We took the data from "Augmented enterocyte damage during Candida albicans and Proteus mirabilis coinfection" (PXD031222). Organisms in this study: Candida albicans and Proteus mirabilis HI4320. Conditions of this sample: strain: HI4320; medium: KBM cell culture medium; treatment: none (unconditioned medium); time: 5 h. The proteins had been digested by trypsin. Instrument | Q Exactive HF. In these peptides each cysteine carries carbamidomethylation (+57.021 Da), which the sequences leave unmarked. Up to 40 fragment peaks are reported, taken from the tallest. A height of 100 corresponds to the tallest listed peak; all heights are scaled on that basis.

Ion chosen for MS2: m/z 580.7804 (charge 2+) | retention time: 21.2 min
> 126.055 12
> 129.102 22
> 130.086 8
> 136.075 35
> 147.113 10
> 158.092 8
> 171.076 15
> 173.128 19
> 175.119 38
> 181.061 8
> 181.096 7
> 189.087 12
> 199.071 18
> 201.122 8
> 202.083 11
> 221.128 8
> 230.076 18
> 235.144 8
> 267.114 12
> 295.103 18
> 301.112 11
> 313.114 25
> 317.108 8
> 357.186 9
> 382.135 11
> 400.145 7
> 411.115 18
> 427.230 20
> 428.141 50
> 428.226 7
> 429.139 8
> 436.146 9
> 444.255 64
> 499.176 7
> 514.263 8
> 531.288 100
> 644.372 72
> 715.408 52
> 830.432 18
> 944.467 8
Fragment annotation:
158.092: y1-NH3
173.128: internal LS-CO
175.119: y1
189.087: a2
199.071: b2-H2O
201.122: internal LS
202.083: internal SN
230.076: internal ND
301.112: internal NDA
313.114: b3-H2O
317.108: internal SND
427.230: y4-NH3
428.141: b4-H2O
444.255: y4
499.176: b5-H2O
514.263: y5-NH3
531.288: y5
644.372: y6
715.408: y7
830.432: y8
Proposed peptide: ESNDALSPTAR (secure)
PTMs: none
Theoretical neutral mass: 1159.5469 Da
Mass error: -0.6 ppm
Matched intensity: 70%
Bonds covered: 6 of 10
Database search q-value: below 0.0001
Observed mass: 1159.546 Da